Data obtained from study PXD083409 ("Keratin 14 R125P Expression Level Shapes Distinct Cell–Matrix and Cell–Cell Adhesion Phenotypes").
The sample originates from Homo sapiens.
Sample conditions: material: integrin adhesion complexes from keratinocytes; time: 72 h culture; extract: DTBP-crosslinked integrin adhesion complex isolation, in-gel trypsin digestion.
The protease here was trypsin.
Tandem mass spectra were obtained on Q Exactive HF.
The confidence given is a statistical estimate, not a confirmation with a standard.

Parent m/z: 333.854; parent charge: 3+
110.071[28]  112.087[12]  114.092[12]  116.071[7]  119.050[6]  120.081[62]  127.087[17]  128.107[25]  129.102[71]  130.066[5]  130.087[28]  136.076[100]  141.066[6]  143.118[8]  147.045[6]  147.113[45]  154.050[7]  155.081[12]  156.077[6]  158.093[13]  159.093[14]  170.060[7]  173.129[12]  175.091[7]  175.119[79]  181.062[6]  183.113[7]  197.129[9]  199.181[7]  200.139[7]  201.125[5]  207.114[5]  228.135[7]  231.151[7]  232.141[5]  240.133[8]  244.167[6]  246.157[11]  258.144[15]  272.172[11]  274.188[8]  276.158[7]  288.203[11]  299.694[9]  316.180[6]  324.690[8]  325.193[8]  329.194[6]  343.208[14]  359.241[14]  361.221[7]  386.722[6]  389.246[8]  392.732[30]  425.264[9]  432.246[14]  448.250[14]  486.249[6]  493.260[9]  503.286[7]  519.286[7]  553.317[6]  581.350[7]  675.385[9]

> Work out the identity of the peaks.
* 175.119 = y1
* 246.157 = y2
* 343.208 = y3
* 299.694 = y5^2
* 392.732 = y6^2
* 158.093 = y1-NH3
* 581.350 = y5-NH3
* 448.250 = y7-NH3^2
* 112.087 = immonium R-NH3
* 159.093 = immonium W

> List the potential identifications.
SQWVRPAR (confident)

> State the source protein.
Protein FAM83A (FAM83A, Q86UY5), residues 19 to 26.